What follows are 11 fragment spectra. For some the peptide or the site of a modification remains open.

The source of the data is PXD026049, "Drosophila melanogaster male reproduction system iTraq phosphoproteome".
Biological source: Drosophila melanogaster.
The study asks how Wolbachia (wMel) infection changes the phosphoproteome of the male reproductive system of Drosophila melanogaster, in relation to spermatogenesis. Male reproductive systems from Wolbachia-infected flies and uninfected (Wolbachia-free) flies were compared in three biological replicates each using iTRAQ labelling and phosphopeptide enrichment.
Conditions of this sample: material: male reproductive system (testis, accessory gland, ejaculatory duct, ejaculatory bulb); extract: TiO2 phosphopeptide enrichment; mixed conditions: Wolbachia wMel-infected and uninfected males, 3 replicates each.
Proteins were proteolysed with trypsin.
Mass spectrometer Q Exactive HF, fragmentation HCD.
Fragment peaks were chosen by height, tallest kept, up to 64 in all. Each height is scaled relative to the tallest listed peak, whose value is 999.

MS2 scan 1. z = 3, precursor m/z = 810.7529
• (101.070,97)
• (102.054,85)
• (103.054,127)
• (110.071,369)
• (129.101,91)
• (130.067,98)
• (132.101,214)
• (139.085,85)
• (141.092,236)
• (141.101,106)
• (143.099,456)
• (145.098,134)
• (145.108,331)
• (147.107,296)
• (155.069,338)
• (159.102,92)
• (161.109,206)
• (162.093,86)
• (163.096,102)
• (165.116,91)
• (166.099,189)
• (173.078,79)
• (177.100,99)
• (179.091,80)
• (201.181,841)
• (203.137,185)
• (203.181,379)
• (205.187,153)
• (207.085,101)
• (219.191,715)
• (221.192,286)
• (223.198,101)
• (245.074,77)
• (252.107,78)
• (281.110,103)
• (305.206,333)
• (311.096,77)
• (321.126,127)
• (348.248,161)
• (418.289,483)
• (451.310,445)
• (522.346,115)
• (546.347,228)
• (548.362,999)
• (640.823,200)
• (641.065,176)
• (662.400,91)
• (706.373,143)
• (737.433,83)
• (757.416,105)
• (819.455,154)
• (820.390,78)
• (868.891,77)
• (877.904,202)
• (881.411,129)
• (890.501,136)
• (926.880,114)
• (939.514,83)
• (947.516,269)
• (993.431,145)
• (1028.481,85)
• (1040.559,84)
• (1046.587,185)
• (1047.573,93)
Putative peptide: (+304.21)-LQC(+57.02)LAGVM(+15.99)VTAS(+79.97)HNPK(+304.21) (confidence 90%) / (+304.21)-LQC(+57.02)LAGVM(+15.99)VT(+79.97)ASHNPK(+304.21) (confidence 5%)
Mods: an iTRAQ 8-plex tag on the N-terminus, carbamidomethylation on C3, oxidation on M8, phosphorylation on S12 and an iTRAQ 8-plex tag on K16 | Monoisotopic mass: 2429.2422 Da
Fragment ions (top candidate):
• (101.070,97) imm Q
• (102.054,85) none
• (103.054,127) none
• (110.071,369) imm H
• (129.101,91) none
• (130.067,98) none
• (132.101,214) none
• (139.085,85) none
• (141.092,236) none
• (141.101,106) none
• (143.099,456) none
• (145.098,134) none
• (145.108,331) none
• (147.107,296) none
• (155.069,338) none
• (159.102,92) none
• (161.109,206) none
• (162.093,86) none
• (163.096,102) none
• (165.116,91) none
• (166.099,189) none
• (173.078,79) none
• (177.100,99) none
• (179.091,80) none
• (201.181,841) none
• (203.137,185) none
• (203.181,379) none
• (205.187,153) none
• (207.085,101) none
• (219.191,715) none
• (221.192,286) none
• (223.198,101) none
• (245.074,77) none
• (252.107,78) none
• (281.110,103) none
• (305.206,333) whole tag
• (311.096,77) none
• (321.126,127) none
• (348.248,161) none
• (418.289,483) b1
• (451.310,445) y1
• (522.346,115) none
• (546.347,228) b2
• (548.362,999) y2
• (640.823,200) none
• (641.065,176) none
• (662.400,91) y3
• (706.373,143) b3
• (737.433,83) none
• (757.416,105) none
• (819.455,154) b4
• (820.390,78) none
• (868.891,77) none
• (877.904,202) none
• (881.411,129) none
• (890.501,136) b5
• (926.880,114) none
• (939.514,83) y6-H3PO4
• (947.516,269) b6
• (993.431,145) none
• (1028.481,85) none
• (1040.559,84) y7-H3PO4
• (1046.587,185) b7
• (1047.573,93) none

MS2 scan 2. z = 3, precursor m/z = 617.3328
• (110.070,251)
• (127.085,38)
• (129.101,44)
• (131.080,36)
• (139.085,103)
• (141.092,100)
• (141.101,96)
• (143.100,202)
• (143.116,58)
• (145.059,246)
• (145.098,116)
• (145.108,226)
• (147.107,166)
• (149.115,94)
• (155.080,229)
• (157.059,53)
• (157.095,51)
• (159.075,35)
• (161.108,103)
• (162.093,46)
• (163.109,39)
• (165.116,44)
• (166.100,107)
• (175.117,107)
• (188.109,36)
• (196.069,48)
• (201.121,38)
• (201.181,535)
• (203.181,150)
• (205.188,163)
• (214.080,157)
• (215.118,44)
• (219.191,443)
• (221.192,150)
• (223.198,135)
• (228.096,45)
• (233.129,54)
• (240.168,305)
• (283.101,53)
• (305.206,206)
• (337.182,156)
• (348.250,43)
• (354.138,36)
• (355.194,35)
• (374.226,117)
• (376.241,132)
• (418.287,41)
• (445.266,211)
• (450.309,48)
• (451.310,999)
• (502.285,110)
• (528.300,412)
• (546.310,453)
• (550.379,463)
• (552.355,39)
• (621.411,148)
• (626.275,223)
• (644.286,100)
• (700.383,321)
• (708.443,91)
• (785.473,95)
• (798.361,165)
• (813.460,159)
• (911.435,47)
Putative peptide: (+304.21)-S(+79.97)ATPGISGSSAVK(+304.21) (confidence 85%) / (+304.21)-SAT(+79.97)PGISGSSAVK(+304.21) (confidence 15%)
Mods: an iTRAQ 8-plex tag on the N-terminus, phosphorylation on S1 and an iTRAQ 8-plex tag on K13 | Monoisotopic mass: 1848.9808 Da
Fragment ions (top candidate):
• (110.070,251) none
• (127.085,38) none
• (129.101,44) none
• (131.080,36) none
• (139.085,103) none
• (141.092,100) none
• (141.101,96) none
• (143.100,202) none
• (143.116,58) none
• (145.059,246) none
• (145.098,116) none
• (145.108,226) none
• (147.107,166) none
• (149.115,94) none
• (155.080,229) none
• (157.059,53) none
• (157.095,51) none
• (159.075,35) none
• (161.108,103) none
• (162.093,46) none
• (163.109,39) none
• (165.116,44) none
• (166.100,107) none
• (175.117,107) none
• (188.109,36) none
• (196.069,48) none
• (201.121,38) none
• (201.181,535) none
• (203.181,150) none
• (205.188,163) none
• (214.080,157) none
• (215.118,44) none
• (219.191,443) none
• (221.192,150) none
• (223.198,135) none
• (228.096,45) none
• (233.129,54) none
• (240.168,305) none
• (283.101,53) none
• (305.206,206) whole tag
• (337.182,156) none
• (348.250,43) none
• (354.138,36) none
• (355.194,35) int(PGIS)
• (374.226,117) none
• (376.241,132) none
• (418.287,41) none
• (445.266,211) b2-H3PO4
• (450.309,48) none
• (451.310,999) y1
• (502.285,110) none
• (528.300,412) none
• (546.310,453) b3-H3PO4
• (550.379,463) y2
• (552.355,39) none
• (621.411,148) y3
• (626.275,223) b3-H2O
• (644.286,100) b3
• (700.383,321) b5-H3PO4
• (708.443,91) y4
• (785.473,95) none
• (798.361,165) b5
• (813.460,159) b6-H3PO4
• (911.435,47) b6

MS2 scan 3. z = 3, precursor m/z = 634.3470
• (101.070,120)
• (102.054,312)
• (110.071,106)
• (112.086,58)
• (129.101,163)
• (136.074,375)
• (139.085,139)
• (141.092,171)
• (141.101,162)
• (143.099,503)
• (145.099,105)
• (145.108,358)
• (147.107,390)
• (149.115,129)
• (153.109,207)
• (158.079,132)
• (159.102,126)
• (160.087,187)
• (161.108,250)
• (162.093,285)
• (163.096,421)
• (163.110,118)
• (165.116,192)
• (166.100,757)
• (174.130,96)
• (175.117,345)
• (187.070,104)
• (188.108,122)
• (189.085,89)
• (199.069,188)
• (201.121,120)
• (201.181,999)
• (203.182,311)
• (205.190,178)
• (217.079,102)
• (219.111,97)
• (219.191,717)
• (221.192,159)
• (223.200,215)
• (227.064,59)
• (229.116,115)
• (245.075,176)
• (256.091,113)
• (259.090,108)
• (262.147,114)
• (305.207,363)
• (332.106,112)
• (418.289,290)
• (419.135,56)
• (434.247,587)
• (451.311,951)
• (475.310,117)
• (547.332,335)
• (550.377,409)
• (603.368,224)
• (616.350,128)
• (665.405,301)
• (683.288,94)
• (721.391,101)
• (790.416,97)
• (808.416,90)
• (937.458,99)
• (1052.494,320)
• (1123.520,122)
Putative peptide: (+304.21)-EISSSEDALDVK(+304.21) (confidence 99%)
Mods: an iTRAQ 8-plex tag on the N-terminus and an iTRAQ 8-plex tag on K12 | Monoisotopic mass: 1900.0251 Da
Fragment ions:
• (101.070,120) none
• (102.054,312) imm E
• (110.071,106) none
• (112.086,58) none
• (129.101,163) none
• (136.074,375) none
• (139.085,139) none
• (141.092,171) none
• (141.101,162) none
• (143.099,503) none
• (145.099,105) none
• (145.108,358) none
• (147.107,390) none
• (149.115,129) none
• (153.109,207) none
• (158.079,132) none
• (159.102,126) none
• (160.087,187) none
• (161.108,250) none
• (162.093,285) none
• (163.096,421) none
• (163.110,118) none
• (165.116,192) none
• (166.100,757) none
• (174.130,96) none
• (175.117,345) none
• (187.070,104) none
• (188.108,122) none
• (189.085,89) none
• (199.069,188) none
• (201.121,120) none
• (201.181,999) none
• (203.182,311) none
• (205.190,178) none
• (217.079,102) none
• (219.111,97) none
• (219.191,717) none
• (221.192,159) none
• (223.200,215) none
• (227.064,59) none
• (229.116,115) none
• (245.075,176) none
• (256.091,113) none
• (259.090,108) none
• (262.147,114) none
• (305.207,363) whole tag
• (332.106,112) int(SED)
• (418.289,290) none
• (419.135,56) int(SSED)
• (434.247,587) b1
• (451.311,951) y1
• (475.310,117) none
• (547.332,335) b2
• (550.377,409) y2
• (603.368,224) none
• (616.350,128) b3-H2O
• (665.405,301) y3
• (683.288,94) none
• (721.391,101) b4
• (790.416,97) b5-H2O
• (808.416,90) b5
• (937.458,99) b6
• (1052.494,320) b7
• (1123.520,122) b8

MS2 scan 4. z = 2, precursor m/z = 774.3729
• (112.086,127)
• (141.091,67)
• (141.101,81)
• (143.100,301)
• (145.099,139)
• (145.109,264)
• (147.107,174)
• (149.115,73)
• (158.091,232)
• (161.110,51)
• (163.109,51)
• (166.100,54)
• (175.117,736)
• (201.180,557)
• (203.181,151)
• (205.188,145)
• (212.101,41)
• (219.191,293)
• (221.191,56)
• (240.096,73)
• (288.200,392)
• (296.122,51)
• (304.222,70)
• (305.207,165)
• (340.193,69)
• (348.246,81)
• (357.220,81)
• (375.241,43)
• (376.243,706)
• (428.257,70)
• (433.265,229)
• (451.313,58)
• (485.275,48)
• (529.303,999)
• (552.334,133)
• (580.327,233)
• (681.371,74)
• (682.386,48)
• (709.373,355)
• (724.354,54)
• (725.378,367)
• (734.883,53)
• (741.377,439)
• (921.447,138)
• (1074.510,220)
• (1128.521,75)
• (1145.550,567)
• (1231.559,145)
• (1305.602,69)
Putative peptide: (+304.21)-AGFEPDTAS(+79.97)LR (confidence 98%)
Mods: an iTRAQ 8-plex tag on the N-terminus and phosphorylation on S9 | Monoisotopic mass: 1546.7335 Da
Fragment ions:
• (112.086,127) imm R-NH3
• (141.091,67) none
• (141.101,81) none
• (143.100,301) none
• (145.099,139) none
• (145.109,264) none
• (147.107,174) none
• (149.115,73) none
• (158.091,232) y1-NH3
• (161.110,51) none
• (163.109,51) none
• (166.100,54) none
• (175.117,736) y1
• (201.180,557) none
• (203.181,151) none
• (205.188,145) none
• (212.101,41) none
• (219.191,293) none
• (221.191,56) none
• (240.096,73) none
• (288.200,392) y2
• (296.122,51) none
• (304.222,70) none
• (305.207,165) whole tag
• (340.193,69) none
• (348.246,81) a1
• (357.220,81) y3-H3PO4
• (375.241,43) none
• (376.243,706) b1
• (428.257,70) y4-H3PO4
• (433.265,229) b2
• (451.313,58) none
• (485.275,48) none
• (529.303,999) y5-H3PO4
• (552.334,133) a3
• (580.327,233) b3
• (681.371,74) none
• (682.386,48) none
• (709.373,355) b4
• (724.354,54) none
• (725.378,367) p-H3PO4²⁺
• (734.883,53) none
• (741.377,439) y7-H3PO4
• (921.447,138) b6
• (1074.510,220) y10-H3PO4
• (1128.521,75) none
• (1145.550,567) none
• (1231.559,145) none
• (1305.602,69) none

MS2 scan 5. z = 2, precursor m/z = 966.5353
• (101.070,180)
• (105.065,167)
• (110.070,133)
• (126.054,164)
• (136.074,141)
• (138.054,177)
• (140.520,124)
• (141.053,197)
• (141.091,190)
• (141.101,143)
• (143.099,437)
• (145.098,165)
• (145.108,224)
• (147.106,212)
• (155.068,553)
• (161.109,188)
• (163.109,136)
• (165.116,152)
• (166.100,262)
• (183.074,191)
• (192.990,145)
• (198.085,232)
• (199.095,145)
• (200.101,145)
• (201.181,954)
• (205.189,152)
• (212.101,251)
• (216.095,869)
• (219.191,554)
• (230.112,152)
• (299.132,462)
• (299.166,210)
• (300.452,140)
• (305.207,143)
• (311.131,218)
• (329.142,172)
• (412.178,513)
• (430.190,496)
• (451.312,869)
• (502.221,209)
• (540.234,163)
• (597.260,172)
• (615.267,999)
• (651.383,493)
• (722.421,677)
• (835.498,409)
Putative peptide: (+42.01)-ASQTQGIQQLLAAEK(+304.21) (confidence 90%)
Mods: acetylation on the N-terminus and an iTRAQ 8-plex tag on K15 | Monoisotopic mass: 1931.0631 Da
Fragment ions:
• (101.070,180) imm Q
• (105.065,167) none
• (110.070,133) none
• (126.054,164) none
• (136.074,141) none
• (138.054,177) none
• (140.520,124) none
• (141.053,197) none
• (141.091,190) none
• (141.101,143) none
• (143.099,437) none
• (145.098,165) none
• (145.108,224) none
• (147.106,212) none
• (155.068,553) none
• (161.109,188) none
• (163.109,136) none
• (165.116,152) none
• (166.100,262) none
• (183.074,191) b2-H2O
• (192.990,145) none
• (198.085,232) none
• (199.095,145) none
• (200.101,145) none
• (201.181,954) none
• (205.189,152) none
• (212.101,251) none
• (216.095,869) none
• (219.191,554) none
• (230.112,152) none
• (299.132,462) none
• (299.166,210) int(QGI)
• (300.452,140) none
• (305.207,143) whole tag
• (311.131,218) b3-H2O
• (329.142,172) b3
• (412.178,513) b4-H2O
• (430.190,496) b4
• (451.312,869) y1
• (502.221,209) none
• (540.234,163) b5-H2O
• (597.260,172) b6-H2O
• (615.267,999) b6
• (651.383,493) y3
• (722.421,677) y4
• (835.498,409) none

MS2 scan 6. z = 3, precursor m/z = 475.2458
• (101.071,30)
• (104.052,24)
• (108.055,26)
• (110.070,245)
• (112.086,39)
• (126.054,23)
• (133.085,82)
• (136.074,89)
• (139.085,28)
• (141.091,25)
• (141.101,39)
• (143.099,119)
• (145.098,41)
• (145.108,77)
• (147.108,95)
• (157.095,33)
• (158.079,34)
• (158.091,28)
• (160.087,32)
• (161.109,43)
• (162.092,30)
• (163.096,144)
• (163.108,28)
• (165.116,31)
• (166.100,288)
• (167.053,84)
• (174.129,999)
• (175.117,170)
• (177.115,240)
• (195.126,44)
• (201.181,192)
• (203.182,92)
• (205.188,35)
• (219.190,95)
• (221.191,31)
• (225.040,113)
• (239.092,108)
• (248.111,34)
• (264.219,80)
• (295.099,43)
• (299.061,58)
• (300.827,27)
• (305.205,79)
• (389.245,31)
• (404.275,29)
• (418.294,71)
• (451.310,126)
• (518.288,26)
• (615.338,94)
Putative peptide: (+304.21)-LSS(+79.97)HPELTR (confidence 75%) / (+304.21)-LS(+79.97)SHPELTR (confidence 25%)
Fragment ions (top candidate):
• (101.071,30) none
• (104.052,24) none
• (108.055,26) none
• (110.070,245) imm H
• (112.086,39) imm R-NH3
• (126.054,23) none
• (133.085,82) none
• (136.074,89) none
• (139.085,28) none
• (141.091,25) none
• (141.101,39) none
• (143.099,119) none
• (145.098,41) none
• (145.108,77) none
• (147.108,95) none
• (157.095,33) none
• (158.079,34) none
• (158.091,28) y1-NH3
• (160.087,32) none
• (161.109,43) none
• (162.092,30) none
• (163.096,144) none
• (163.108,28) none
• (165.116,31) none
• (166.100,288) none
• (167.053,84) none
• (174.129,999) none
• (175.117,170) y1
• (177.115,240) none
• (195.126,44) y3²⁺
• (201.181,192) none
• (203.182,92) none
• (205.188,35) none
• (219.190,95) none
• (221.191,31) none
• (225.040,113) none
• (239.092,108) none
• (248.111,34) none
• (264.219,80) none
• (295.099,43) none
• (299.061,58) none
• (300.827,27) none
• (305.205,79) none
• (389.245,31) y3
• (404.275,29) none
• (418.294,71) b1
• (451.310,126) none
• (518.288,26) y4
• (615.338,94) y5

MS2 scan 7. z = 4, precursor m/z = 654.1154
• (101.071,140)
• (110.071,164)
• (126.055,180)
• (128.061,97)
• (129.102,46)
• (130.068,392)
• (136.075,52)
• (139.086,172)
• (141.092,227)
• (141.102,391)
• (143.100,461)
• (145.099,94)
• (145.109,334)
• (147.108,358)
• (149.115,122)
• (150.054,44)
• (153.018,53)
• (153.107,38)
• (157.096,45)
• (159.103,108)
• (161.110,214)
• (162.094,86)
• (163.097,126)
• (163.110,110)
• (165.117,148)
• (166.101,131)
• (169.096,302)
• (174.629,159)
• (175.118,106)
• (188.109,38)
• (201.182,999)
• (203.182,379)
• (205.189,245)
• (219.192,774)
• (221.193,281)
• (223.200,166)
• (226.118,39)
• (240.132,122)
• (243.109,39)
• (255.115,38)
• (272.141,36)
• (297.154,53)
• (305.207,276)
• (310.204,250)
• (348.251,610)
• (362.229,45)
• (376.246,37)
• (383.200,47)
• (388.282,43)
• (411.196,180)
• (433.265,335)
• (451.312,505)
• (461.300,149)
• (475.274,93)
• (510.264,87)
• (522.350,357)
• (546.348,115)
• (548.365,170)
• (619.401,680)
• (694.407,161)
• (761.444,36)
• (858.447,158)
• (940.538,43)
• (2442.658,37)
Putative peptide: (+304.21)-QINES(+79.97)PK(+304.21)PAAGNVPAK(+304.21) (confidence 90%)
Mods: an iTRAQ 8-plex tag on the N-terminus, phosphorylation on S5, an iTRAQ 8-plex tag on K7 and an iTRAQ 8-plex tag on K16 | Monoisotopic mass: 2612.4455 Da
Fragment ions:
• (101.071,140) imm Q
• (110.071,164) none
• (126.055,180) none
• (128.061,97) none
• (129.102,46) none
• (130.068,392) none
• (136.075,52) none
• (139.086,172) none
• (141.092,227) none
• (141.102,391) none
• (143.100,461) none
• (145.099,94) none
• (145.109,334) none
• (147.108,358) none
• (149.115,122) none
• (150.054,44) none
• (153.018,53) none
• (153.107,38) none
• (157.096,45) none
• (159.103,108) none
• (161.110,214) none
• (162.094,86) none
• (163.097,126) none
• (163.110,110) none
• (165.117,148) none
• (166.101,131) none
• (169.096,302) none
• (174.629,159) none
• (175.118,106) none
• (188.109,38) none
• (201.182,999) none
• (203.182,379) none
• (205.189,245) none
• (219.192,774) none
• (221.193,281) none
• (223.200,166) none
• (226.118,39) none
• (240.132,122) int(PAA)
• (243.109,39) none
• (255.115,38) none
• (272.141,36) none
• (297.154,53) int(PAAG)
• (305.207,276) whole tag
• (310.204,250) y3²⁺
• (348.251,610) none
• (362.229,45) none
• (376.246,37) none
• (383.200,47) none
• (388.282,43) none
• (411.196,180) int(PAAGN)
• (433.265,335) b1
• (451.312,505) y1
• (461.300,149) none
• (475.274,93) none
• (510.264,87) int(PAAGNV)
• (522.350,357) y2
• (546.348,115) b2
• (548.365,170) none
• (619.401,680) y3
• (694.407,161) b7-H3PO4²⁺
• (761.444,36) none
• (858.447,158) b5-H3PO4
• (940.538,43) none
• (2442.658,37) none

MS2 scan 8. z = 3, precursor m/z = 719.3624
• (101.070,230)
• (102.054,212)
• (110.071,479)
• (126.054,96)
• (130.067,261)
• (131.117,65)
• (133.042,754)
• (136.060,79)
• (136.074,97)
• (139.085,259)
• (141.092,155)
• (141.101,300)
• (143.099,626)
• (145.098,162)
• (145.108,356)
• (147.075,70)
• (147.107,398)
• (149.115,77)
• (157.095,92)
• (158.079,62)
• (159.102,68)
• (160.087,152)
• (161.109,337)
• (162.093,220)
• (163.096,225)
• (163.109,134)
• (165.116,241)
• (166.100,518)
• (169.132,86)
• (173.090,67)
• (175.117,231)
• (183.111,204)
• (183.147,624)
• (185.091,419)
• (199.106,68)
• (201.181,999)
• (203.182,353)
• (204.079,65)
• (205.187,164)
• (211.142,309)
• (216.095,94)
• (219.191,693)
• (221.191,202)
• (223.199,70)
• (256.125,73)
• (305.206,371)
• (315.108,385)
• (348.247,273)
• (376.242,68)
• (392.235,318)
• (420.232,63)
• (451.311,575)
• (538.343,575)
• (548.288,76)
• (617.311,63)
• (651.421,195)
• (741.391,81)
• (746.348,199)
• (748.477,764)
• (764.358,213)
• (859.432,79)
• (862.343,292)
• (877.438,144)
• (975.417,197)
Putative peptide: (+304.21)-SSS(+79.97)SELC(+57.02)ATTPLSK(+304.21) (confidence 35%) / (+304.21)-SS(+79.97)SSELC(+57.02)ATTPLSK(+304.21) (confidence 25%) / (+304.21)-SSSS(+79.97)ELC(+57.02)ATTPLSK(+304.21) (confidence 25%)
Fragment ions (top candidate):
• (101.070,230) none
• (102.054,212) imm E
• (110.071,479) none
• (126.054,96) none
• (130.067,261) none
• (131.117,65) none
• (133.042,754) imm C(cam)
• (136.060,79) none
• (136.074,97) none
• (139.085,259) none
• (141.092,155) none
• (141.101,300) none
• (143.099,626) none
• (145.098,162) none
• (145.108,356) none
• (147.075,70) none
• (147.107,398) none
• (149.115,77) none
• (157.095,92) none
• (158.079,62) none
• (159.102,68) none
• (160.087,152) none
• (161.109,337) none
• (162.093,220) none
• (163.096,225) none
• (163.109,134) none
• (165.116,241) none
• (166.100,518) none
• (169.132,86) none
• (173.090,67) none
• (175.117,231) none
• (183.111,204) none
• (183.147,624) none
• (185.091,419) none
• (199.106,68) none
• (201.181,999) none
• (203.182,353) none
• (204.079,65) none
• (205.187,164) none
• (211.142,309) none
• (216.095,94) none
• (219.191,693) none
• (221.191,202) none
• (223.199,70) none
• (256.125,73) none
• (305.206,371) whole tag
• (315.108,385) none
• (348.247,273) none
• (376.242,68) none
• (392.235,318) b1
• (420.232,63) none
• (451.311,575) y1
• (538.343,575) y2
• (548.288,76) b3-H3PO4
• (617.311,63) none
• (651.421,195) y3
• (741.391,81) none
• (746.348,199) none
• (748.477,764) y4
• (764.358,213) b5-H3PO4
• (859.432,79) none
• (862.343,292) b5
• (877.438,144) b6-H3PO4
• (975.417,197) b6

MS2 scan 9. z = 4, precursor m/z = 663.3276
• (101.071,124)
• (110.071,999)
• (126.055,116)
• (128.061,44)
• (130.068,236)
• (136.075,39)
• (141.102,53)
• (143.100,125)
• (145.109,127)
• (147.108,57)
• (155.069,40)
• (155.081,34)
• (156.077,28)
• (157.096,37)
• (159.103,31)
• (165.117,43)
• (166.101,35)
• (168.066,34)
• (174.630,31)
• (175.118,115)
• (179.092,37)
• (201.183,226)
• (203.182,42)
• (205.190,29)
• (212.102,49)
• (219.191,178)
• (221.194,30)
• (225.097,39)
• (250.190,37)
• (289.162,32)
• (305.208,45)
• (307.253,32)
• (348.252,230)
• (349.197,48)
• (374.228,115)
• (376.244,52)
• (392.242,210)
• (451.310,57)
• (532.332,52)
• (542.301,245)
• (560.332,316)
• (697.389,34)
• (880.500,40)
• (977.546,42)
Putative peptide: (+304.21)-SPAHSPNYGGPHS(+79.97)PPLQPGVNR (confidence 55%) / (+304.21)-SPAHS(+79.97)PNYGGPHSPPLQPGVNR (confidence 25%) / (+304.21)-SPAHSPNY(+79.97)GGPHSPPLQPGVNR (confidence 10%)
Fragment ions (top candidate):
• (101.071,124) imm Q
• (110.071,999) imm H
• (126.055,116) none
• (128.061,44) none
• (130.068,236) none
• (136.075,39) imm Y
• (141.102,53) none
• (143.100,125) none
• (145.109,127) none
• (147.108,57) none
• (155.069,40) none
• (155.081,34) int(GP)
• (156.077,28) none
• (157.096,37) int(GV)
• (159.103,31) none
• (165.117,43) none
• (166.101,35) none
• (168.066,34) none
• (174.630,31) none
• (175.118,115) y1
• (179.092,37) none
• (201.183,226) none
• (203.182,42) none
• (205.190,29) none
• (212.102,49) int(PN)
• (219.191,178) none
• (221.194,30) none
• (225.097,39) int(HS)
• (250.190,37) none
• (289.162,32) y2
• (305.208,45) whole tag
• (307.253,32) none
• (348.252,230) none
• (349.197,48) b4²⁺
• (374.228,115) none
• (376.244,52) none
• (392.242,210) b1
• (451.310,57) none
• (532.332,52) a3
• (542.301,245) y5
• (560.332,316) b3
• (697.389,34) b4
• (880.500,40) y8
• (977.546,42) y9

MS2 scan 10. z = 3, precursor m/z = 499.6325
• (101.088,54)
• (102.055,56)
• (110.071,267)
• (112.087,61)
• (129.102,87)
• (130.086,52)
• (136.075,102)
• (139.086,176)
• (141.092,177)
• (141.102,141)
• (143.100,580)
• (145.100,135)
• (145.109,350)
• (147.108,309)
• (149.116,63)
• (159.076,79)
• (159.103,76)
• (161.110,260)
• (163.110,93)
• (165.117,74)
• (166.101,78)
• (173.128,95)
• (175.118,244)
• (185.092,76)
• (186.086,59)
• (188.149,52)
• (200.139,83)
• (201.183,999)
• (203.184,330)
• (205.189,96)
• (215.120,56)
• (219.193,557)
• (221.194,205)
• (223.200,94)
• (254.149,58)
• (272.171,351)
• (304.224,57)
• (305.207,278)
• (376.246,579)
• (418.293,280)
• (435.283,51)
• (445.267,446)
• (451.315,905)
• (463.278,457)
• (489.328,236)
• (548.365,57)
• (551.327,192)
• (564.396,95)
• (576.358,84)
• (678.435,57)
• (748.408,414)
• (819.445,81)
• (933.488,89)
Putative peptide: (+304.21)-ASIGDANIK(+304.21) (confidence 99%)
Mods: an iTRAQ 8-plex tag on the N-terminus and an iTRAQ 8-plex tag on K9 | Monoisotopic mass: 1495.8820 Da
Fragment ions:
• (101.088,54) none
• (102.055,56) none
• (110.071,267) none
• (112.087,61) none
• (129.102,87) none
• (130.086,52) none
• (136.075,102) none
• (139.086,176) none
• (141.092,177) none
• (141.102,141) none
• (143.100,580) none
• (145.100,135) none
• (145.109,350) none
• (147.108,309) none
• (149.116,63) none
• (159.076,79) none
• (159.103,76) none
• (161.110,260) none
• (163.110,93) none
• (165.117,74) none
• (166.101,78) none
• (173.128,95) none
• (175.118,244) none
• (185.092,76) none
• (186.086,59) none
• (188.149,52) none
• (200.139,83) none
• (201.183,999) none
• (203.184,330) none
• (205.189,96) none
• (215.120,56) none
• (219.193,557) none
• (221.194,205) none
• (223.200,94) none
• (254.149,58) none
• (272.171,351) none
• (304.224,57) none
• (305.207,278) none
• (376.246,579) b1
• (418.293,280) none
• (435.283,51) a2
• (445.267,446) b2-H2O
• (451.315,905) y1
• (463.278,457) b2
• (489.328,236) none
• (548.365,57) a3
• (551.327,192) none
• (564.396,95) y2
• (576.358,84) b3
• (678.435,57) y3
• (748.408,414) b5
• (819.445,81) b6
• (933.488,89) b7

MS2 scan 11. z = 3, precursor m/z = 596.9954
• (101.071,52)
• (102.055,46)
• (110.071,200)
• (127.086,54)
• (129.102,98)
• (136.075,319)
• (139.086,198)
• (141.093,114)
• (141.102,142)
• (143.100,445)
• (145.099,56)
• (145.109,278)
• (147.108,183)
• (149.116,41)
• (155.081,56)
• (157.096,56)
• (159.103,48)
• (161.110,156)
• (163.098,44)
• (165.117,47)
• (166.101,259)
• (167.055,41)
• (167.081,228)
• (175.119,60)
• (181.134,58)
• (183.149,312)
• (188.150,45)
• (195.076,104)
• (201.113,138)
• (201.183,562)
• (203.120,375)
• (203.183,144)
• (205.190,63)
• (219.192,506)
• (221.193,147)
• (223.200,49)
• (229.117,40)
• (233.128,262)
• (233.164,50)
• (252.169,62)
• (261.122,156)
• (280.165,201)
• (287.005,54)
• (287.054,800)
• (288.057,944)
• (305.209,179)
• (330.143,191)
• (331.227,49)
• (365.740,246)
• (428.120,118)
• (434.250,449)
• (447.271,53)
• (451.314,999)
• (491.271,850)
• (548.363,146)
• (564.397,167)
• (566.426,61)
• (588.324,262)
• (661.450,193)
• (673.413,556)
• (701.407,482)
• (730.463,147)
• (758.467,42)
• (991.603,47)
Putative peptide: (+304.21)-EGPIPYS(+79.97)PIK(+304.21) (confidence 99%)
Mods: an iTRAQ 8-plex tag on the N-terminus, phosphorylation on S7 and an iTRAQ 8-plex tag on K10 | Monoisotopic mass: 1787.9684 Da
Fragment ions:
• (101.071,52) none
• (102.055,46) imm E
• (110.071,200) none
• (127.086,54) none
• (129.102,98) none
• (136.075,319) imm Y
• (139.086,198) none
• (141.093,114) none
• (141.102,142) none
• (143.100,445) none
• (145.099,56) none
• (145.109,278) none
• (147.108,183) none
• (149.116,41) none
• (155.081,56) none
• (157.096,56) none
• (159.103,48) none
• (161.110,156) none
• (163.098,44) none
• (165.117,47) none
• (166.101,259) none
• (167.055,41) none
• (167.081,228) none
• (175.119,60) none
• (181.134,58) none
• (183.149,312) none
• (188.150,45) none
• (195.076,104) none
• (201.113,138) none
• (201.183,562) none
• (203.120,375) none
• (203.183,144) none
• (205.190,63) none
• (219.192,506) none
• (221.193,147) none
• (223.200,49) none
• (229.117,40) none
• (233.128,262) none
• (233.164,50) none
• (252.169,62) none
• (261.122,156) none
• (280.165,201) none
• (287.005,54) none
• (287.054,800) none
• (288.057,944) none
• (305.209,179) whole tag
• (330.143,191) none
• (331.227,49) y3²⁺
• (365.740,246) y4-H3PO4²⁺
• (428.120,118) int(PYS(+79.97))
• (434.250,449) b1
• (447.271,53) y5-H3PO4²⁺
• (451.314,999) y1
• (491.271,850) b2
• (548.363,146) none
• (564.397,167) y2
• (566.426,61) none
• (588.324,262) b3
• (661.450,193) y3
• (673.413,556) a4
• (701.407,482) b4
• (730.463,147) y4-H3PO4
• (758.467,42) none
• (991.603,47) none